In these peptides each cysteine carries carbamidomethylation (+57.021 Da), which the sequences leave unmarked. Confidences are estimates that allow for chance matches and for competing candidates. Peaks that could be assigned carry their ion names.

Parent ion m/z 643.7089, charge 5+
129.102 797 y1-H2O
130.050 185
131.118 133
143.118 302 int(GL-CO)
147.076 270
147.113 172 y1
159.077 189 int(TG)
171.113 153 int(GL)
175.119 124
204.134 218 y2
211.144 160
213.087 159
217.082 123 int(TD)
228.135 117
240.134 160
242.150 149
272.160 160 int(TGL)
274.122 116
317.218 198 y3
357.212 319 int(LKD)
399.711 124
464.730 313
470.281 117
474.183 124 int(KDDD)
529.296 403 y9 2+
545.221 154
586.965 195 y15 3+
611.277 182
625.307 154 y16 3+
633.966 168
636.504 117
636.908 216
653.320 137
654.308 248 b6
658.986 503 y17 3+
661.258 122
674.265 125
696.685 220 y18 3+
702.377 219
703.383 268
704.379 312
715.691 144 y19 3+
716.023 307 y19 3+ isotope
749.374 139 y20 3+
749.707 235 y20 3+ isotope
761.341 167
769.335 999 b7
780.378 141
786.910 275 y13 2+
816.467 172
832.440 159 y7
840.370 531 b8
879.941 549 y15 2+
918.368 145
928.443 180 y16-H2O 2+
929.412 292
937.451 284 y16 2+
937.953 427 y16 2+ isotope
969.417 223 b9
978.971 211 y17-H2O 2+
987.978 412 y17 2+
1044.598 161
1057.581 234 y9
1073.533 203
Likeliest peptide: [Gln->pyro-Glu]-QALKDDDAETGLTDGEEKEEPKEEEKLGK (confidence 0.99)
Elemental formula: C134H216N34O57
Calculated monoisotopic mass: 3213.5049 Da
Precursor mass error: +1.0 ppm
Matched intensity: 64%
Taxon: Homo sapiens
Neutral mass: 3213.508 Da

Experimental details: The biological material was derived from Homo sapiens. Fragmentation type: HCD.